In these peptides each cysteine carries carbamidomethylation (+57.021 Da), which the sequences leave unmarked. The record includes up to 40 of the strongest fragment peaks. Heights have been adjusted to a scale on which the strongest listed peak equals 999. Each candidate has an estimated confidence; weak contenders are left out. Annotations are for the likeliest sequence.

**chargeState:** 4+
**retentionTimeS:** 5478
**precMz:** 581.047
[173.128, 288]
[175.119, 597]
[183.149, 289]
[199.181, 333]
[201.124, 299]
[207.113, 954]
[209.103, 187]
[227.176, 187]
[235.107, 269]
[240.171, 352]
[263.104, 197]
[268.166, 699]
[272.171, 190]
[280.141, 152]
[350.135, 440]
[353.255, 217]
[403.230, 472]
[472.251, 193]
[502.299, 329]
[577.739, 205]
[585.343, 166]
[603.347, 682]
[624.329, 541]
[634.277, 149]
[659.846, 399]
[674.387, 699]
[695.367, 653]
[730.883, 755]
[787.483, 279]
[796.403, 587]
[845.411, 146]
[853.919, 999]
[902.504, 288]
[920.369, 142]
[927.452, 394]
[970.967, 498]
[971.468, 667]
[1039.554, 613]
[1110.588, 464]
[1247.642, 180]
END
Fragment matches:
- 175.119: y1+ +R
- 403.230: y3+ +ID
- 502.299: y4+ +V
- 603.347: y5+ +T
- 674.387: y6+ +A
- 1039.554: y9+ +HDI
- 1110.588: y10+ +A
- 1247.642: y11+ +H
- 624.329: y11++
- 659.846: y12++ +A
- 695.367: y13++ +A
- 730.883: y14++ +A
- 796.403: y15++ +M
- 853.919: y16++ +D
- 927.452: y17++ +F
- 970.967: y18++ +S
- 268.166: b3+ +GPI
- 845.411: y16-NH3++
- 240.171: a3+
- 173.128: int LS-CO
- 199.181: int IL-CO
- 201.124: int LS
- 207.113: int SF-CO
- 209.103: int AH
- 227.176: int IL
- 235.107: int SF
- 263.104: int FD
- 280.141: int AAH
- 350.135: int SFD
- 971.468: y18++ iso1
Call: GPILSFDMAAAHAHDIATVIDR
Confidence: 99%
Elemental formula: C102H161N29O31S; Calculated mass: 2320.1634 Da; Matched intensity: 87%; Bonds covered: 16 of 21; Precursor neutral mass: 2320.159 Da

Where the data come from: The biological material was derived from Methylocystis hydrogenophila. Sample details: strain: SC2; material: cells. Digestion of the proteins employed trypsin. Spectrometer: Q Exactive.